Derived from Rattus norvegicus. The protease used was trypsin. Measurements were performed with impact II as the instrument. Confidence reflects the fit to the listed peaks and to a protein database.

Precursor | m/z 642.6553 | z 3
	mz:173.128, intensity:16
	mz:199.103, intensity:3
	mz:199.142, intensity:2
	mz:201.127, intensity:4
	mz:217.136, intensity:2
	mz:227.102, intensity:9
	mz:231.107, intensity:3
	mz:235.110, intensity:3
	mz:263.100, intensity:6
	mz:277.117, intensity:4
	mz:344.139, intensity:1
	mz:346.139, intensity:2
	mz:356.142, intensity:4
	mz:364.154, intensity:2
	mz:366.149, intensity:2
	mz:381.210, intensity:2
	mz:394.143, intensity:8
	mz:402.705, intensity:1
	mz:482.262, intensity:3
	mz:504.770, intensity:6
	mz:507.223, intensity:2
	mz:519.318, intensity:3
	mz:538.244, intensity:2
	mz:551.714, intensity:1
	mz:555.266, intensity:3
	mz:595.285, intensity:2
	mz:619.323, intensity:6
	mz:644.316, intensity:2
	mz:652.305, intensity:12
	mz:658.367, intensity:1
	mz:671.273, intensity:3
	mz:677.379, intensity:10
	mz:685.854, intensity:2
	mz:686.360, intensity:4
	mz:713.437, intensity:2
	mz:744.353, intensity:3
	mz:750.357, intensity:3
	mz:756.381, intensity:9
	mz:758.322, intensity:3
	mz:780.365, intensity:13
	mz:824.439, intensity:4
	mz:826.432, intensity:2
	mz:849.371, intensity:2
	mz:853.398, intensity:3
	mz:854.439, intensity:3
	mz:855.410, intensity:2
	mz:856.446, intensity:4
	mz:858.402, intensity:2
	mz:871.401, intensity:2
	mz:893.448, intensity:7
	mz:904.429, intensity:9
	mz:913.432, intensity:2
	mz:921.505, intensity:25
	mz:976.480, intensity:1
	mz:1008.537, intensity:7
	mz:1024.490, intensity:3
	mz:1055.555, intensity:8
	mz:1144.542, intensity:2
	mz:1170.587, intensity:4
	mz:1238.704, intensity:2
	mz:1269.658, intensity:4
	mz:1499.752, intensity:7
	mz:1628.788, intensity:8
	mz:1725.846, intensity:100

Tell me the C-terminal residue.
It is lysine (K).

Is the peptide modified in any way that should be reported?
Negative.

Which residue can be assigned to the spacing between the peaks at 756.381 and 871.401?
That is a gap of 115.020, so it matches aspartate (D) (residue mass 115.027).

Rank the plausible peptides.
SLPEETVDSIVHHTSFK, 99%

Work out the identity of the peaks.
y15: 1725.85
a2: 173.13
internal PE: 227.10
b7: 756.38
y14: 1628.79
y9: 1055.56
y13: 1499.75
y5: 619.32
b2: 201.13
b11: 1170.59
internal PEE: 356.14
y11: 1269.66
y4: 482.26
b8-H2O: 853.40
internal SF: 235.11
b8: 871.40
y3: 381.21
b5-H2O: 538.24
y12^2: 685.85

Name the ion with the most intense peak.
m/z 1725.846 is y15: the last 15 residues (PEETVDSIVHHTSFK), charge 1+.

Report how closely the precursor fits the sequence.
Theory gives m/z 642.6583; the error is then -4.7 ppm.

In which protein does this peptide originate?
Sulfotransferase 1A1 (Sult1a1, P17988), residues 210 to 226.

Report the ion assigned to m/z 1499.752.
You are looking at y13 at m/z 1499.752, which corresponds to the last 13 residues (ETVDSIVHHTSFK), charge 1+.